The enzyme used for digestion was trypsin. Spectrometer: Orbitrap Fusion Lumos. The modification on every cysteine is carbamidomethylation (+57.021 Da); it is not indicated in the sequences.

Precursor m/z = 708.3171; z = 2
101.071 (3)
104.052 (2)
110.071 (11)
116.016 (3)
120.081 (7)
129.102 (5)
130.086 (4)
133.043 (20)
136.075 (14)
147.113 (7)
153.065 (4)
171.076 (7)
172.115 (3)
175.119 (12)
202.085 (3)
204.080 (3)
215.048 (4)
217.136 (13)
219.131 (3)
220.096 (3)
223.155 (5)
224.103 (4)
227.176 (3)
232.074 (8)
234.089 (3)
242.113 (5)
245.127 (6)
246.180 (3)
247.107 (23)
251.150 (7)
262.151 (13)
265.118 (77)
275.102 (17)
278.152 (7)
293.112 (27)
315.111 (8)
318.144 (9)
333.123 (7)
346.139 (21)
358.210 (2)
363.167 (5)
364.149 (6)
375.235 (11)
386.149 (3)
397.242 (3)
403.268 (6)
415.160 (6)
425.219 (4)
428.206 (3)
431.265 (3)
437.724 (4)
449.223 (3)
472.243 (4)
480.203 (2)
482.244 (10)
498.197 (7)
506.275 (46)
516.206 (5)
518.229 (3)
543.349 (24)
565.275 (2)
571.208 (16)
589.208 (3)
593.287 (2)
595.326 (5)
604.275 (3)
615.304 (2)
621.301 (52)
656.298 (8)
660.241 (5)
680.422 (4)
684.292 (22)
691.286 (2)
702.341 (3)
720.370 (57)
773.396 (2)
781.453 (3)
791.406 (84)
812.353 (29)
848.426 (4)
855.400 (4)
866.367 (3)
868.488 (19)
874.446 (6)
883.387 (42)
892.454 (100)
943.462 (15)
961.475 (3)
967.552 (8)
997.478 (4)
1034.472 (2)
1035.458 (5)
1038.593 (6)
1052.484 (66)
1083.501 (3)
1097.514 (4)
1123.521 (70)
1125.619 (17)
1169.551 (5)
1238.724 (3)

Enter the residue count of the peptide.
12 amino acid residues.

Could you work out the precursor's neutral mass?
Mass (neutral) 1414.620 Da, computed as (m/z − 1.00728) × 2.

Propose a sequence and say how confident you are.
EYACTAVDMISR (prob. 99%)

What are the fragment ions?
- 104.052: imm M
- 133.043: imm C(cam)
- 136.075: imm Y
- 175.119: y1
- 204.080: internal AC-CO
- 232.074: internal AC
- 245.127: y2-NH3
- 262.151: y2
- 265.118: a2
- 275.102: b2-H2O
- 293.112: b2
- 315.111: internal ACT-H2O
- 333.123: internal ACT
- 346.139: b3-H2O
- 358.210: y3-NH3
- 364.149: b3
- 375.235: y3
- 437.724: y8-H2O²⁺
- 506.275: y4
- 518.229: y9-NH3²⁺
- 604.275: y5-NH3
- 621.301: y5
- 720.370: y6
- 773.396: y7-H2O
- 791.406: y7
- 874.446: y8-H2O
- 892.454: y8
- 1034.472: y9-H2O
- 1035.458: y9-NH3
- 1052.484: y9
- 1123.521: y10

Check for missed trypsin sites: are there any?
The peptide contains none.

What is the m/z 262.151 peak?
The ion y2 gives the peak at m/z 262.151; it corresponds to the last 2 residues (SR), charge 1+.

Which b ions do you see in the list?
b2 and b3.